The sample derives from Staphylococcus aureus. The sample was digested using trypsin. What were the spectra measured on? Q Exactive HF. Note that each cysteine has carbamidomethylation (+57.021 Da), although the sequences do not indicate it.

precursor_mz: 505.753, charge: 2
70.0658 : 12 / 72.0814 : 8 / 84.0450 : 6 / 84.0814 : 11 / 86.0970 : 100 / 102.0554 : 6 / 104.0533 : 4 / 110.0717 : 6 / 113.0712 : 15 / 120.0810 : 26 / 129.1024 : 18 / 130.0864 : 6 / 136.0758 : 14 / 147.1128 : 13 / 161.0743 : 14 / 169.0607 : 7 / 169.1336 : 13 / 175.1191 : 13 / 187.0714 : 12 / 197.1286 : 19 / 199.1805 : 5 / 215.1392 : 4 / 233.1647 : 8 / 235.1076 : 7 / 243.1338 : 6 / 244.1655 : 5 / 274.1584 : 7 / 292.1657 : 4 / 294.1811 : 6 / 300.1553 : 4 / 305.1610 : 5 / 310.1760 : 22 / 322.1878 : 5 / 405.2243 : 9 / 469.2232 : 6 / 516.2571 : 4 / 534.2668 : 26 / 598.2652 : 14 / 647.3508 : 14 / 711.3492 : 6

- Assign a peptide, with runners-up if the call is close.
  1) EGLIEM[Oxidation]FR (confidence 0.99)

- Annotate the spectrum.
  86.0970 = Imm-L/I | 120.0810 = Imm-F | 534.2668 = y(4)-64 | 598.2652 = y(4) | 647.3508 = y(5)-64 | 175.1191 = y(1) | 187.0714 = b(2) | 405.2243 = y(3)-64 | 169.0607 = b(2)-18 | 711.3492 = y(5) | 84.0450 = Imm-E-18 | 243.1338 = int(IE) | 469.2232 = y(3) | 102.0554 = a(1) | 322.1878 = y(2) | 305.1610 = y(2)-17 | 215.1392 = int(IE-28) | 104.0533 = Imm-M | 300.1553 = b(3)